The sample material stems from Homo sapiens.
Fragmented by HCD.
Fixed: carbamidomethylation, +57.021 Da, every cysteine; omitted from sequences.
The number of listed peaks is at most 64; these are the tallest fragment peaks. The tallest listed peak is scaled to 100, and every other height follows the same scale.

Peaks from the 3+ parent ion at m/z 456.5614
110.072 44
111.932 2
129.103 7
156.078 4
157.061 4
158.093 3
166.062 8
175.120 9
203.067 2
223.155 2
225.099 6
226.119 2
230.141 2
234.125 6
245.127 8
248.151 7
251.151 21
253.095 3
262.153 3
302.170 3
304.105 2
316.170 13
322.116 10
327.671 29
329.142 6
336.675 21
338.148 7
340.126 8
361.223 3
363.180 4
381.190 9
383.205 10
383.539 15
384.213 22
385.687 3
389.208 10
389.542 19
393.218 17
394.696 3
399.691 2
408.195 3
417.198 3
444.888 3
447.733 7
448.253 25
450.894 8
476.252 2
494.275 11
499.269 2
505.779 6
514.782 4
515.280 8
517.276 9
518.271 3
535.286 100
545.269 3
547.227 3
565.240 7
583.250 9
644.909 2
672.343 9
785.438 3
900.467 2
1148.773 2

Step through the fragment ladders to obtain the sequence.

A neutral mass of 1366.662 Da follows from the precursor at m/z 456.5614 with charge 3+.

y-ion ladder, read starting at the C-terminus, from H2O plus a proton (19.018):
y1 175.120: +156.102 = R
y2 262.153: +87.033 = S
y3 361.223: +99.070 = V
y4 448.253: +87.030 = S
y5 535.286: +87.033 = S
y6 672.343: +137.057 = H
y7 785.438: +113.095 = L/I
y8 900.467: +115.029 = D
Remaining mass between the last y ion and MH+: 467.20 = an open gap

b series | from N-terminus | start H+ (1.007):
b2 203.067: +202.060 = maybe A + M, or D + S; order not shown
b3 340.126: +137.059 = H
b5 583.250: +243.124 = maybe D + K, or R + S; order not shown

b 340.126 plus y 900.467 differs from the neutral mass plus two protons by 128.08 = K

From these steps alone: {202.060}HKDLHSSVSR. Each L may be isoleucine.

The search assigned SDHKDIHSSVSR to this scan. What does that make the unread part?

SD weighs 202.059, for the gap of 202.060.
Whole peptide: calculated 1366.659 Da, measured 1366.662.

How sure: 99%
Labelled peaks: 110.072 imm(H) | 158.093 y1-NH3+ | 175.120 y1+ | 203.067 b2+ | 223.155 IH-CO internal | 225.099 HS internal | 245.127 y2-NH3+ | 251.151 IH internal | 253.095 DH internal | 262.153 y2+ | 322.116 b3-H2O+ | 327.671 y6-H2O++ | 336.675 y6++ | 340.126 b3+ | 361.223 y3+ | 381.190 DHK internal | 384.213 y7-H2O++ | 389.208 y10+++ | 393.218 y7++ | 408.195 b7-H2O++ | 417.198 b7++ | 448.253 y4+ | 494.275 HKDI internal | 505.779 y9-H2O++ | 514.782 y9++ | 517.276 y5-H2O+ | 535.286 y5+ | 565.240 b5-H2O+ | 583.250 b5+ | 672.343 y6+ | 785.438 y7+ | 900.467 y8+